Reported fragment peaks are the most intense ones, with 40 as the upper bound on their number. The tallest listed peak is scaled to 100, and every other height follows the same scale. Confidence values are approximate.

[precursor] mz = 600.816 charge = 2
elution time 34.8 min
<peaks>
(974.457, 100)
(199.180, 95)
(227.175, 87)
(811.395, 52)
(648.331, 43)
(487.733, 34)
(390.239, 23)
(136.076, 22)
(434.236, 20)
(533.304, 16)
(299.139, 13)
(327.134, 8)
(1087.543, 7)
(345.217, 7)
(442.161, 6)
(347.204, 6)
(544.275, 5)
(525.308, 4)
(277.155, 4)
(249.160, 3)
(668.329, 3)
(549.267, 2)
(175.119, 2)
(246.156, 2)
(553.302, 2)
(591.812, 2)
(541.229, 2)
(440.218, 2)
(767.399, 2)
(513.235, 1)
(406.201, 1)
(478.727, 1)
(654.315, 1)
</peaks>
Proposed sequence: LLYYDVSTAR (prob. 0.99)
Modified residues: none
Chemical formula: C55H85N13O17
Monoisotopic mass: 1199.6186 Da
Matched intensity: 98%
Bond coverage: 9 of 9
Peak assignments: 175.119 = y1, 246.156 = y2, 347.204 = y3, 434.236 = y4, 533.304 = y5, 648.331 = y6, 811.395 = y7, 406.201 = y7^2+, 974.457 = y8, 487.733 = y8^2+, 1087.543 = y9, 544.275 = y9^2+, 227.175 = b2, 390.239 = b3, 553.302 = b4, 668.329 = b5, 767.399 = b6, 478.727 = y8-H2O^2+, 199.180 = a2, 525.308 = a4, 591.812 = p-H2O^2+, 249.160 = internal-LY-CO, 277.155 = internal-LY, 299.139 = internal-YY-CO, 327.134 = internal-YY, 440.218 = internal-LYY, 442.161 = internal-YYD, 541.229 = internal-YYDV, 136.076 = immonium Y

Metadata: Experimental condition: run type: standard. The method of fragmentation was HCD. Sample: chemically synthesised peptides.